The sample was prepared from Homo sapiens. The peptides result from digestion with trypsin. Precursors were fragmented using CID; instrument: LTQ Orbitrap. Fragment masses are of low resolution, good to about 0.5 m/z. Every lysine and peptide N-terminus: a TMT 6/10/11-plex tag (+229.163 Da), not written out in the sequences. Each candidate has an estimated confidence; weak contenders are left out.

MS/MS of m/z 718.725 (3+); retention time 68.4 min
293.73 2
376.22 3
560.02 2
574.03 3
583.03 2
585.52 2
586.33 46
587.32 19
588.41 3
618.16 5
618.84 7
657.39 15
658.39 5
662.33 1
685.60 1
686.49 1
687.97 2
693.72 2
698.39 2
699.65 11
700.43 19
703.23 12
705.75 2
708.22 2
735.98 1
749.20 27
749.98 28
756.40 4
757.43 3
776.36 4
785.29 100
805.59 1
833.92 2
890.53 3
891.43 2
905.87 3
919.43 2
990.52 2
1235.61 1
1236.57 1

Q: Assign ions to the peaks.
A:
376.22,y1
586.33,y3
657.39,y4
756.40,y5
919.43,y6
990.52,y7
891.43,b6
1235.61,b9
618.16,b9++
699.65,b10++
749.20,b11++
785.29,b12++
587.32,y3 isotope
658.39,y4 isotope

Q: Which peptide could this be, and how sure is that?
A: YDPATNSWAYVAPLK
Posterior probability: 0.99
Close rivals: none in contention

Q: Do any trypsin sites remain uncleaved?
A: It has none.

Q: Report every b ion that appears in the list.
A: b6, b9, b10, b11 and b12.

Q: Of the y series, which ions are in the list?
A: y1, y3, y4, y5, y6 and y7.